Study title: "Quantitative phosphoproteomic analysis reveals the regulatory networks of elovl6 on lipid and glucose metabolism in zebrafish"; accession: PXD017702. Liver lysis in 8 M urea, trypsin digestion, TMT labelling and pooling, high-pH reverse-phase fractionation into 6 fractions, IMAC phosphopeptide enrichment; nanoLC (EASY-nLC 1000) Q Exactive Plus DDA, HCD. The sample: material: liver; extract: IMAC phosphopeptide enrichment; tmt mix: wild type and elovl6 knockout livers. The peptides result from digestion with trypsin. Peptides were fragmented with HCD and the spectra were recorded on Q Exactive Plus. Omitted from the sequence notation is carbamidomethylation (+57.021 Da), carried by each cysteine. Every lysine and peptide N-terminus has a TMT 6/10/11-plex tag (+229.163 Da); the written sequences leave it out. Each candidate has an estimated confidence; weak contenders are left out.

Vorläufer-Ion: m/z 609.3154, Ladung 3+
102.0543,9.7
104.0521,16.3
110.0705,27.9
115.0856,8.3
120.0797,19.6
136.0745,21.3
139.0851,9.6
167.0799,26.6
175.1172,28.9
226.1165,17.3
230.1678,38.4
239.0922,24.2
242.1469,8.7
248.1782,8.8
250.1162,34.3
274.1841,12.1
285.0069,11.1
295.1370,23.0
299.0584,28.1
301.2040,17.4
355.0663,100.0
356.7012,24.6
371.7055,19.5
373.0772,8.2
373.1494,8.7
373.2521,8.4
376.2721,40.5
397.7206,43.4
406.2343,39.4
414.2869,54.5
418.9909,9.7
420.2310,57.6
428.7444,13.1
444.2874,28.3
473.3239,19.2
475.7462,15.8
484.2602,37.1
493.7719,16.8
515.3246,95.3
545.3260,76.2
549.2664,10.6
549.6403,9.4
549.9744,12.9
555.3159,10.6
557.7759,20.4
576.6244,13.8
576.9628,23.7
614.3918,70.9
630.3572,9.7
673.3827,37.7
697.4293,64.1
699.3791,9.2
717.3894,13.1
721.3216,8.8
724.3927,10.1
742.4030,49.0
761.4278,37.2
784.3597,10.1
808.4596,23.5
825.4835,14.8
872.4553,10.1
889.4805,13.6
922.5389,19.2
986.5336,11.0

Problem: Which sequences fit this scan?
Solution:
1. ALMQS[Phospho]PQM[Oxidation]VAAVVR, probability 99%

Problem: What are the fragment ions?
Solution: 175.12 is y1 | 274.18 is y2 | 373.25 is y3 | 444.29 is y4 | 515.32 is y5 | 614.39 is y6 | 761.43 is y7 | 889.48 is y8 | 986.53 is y9 | 493.77 is y9++ | 301.20 is b1 | 414.29 is b2 | 545.33 is b3 | 673.38 is b4 | 697.43 is y7-CH4SO | 825.48 is y8-CH4SO | 872.46 is y8-NH3 | 922.54 is y9-CH4SO | 742.40 is b5-H3PO4 | 242.15 is int(VAA) | 373.15 is int(PQM[Oxidation]) | 104.05 is imm M | 230.17 is whole tag

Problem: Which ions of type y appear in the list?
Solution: y1, y2, y3, y4, y5, y6, y7, y8 and y9.

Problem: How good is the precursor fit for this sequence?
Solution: Theoretical m/z 609.3137; mass error +2.7 ppm.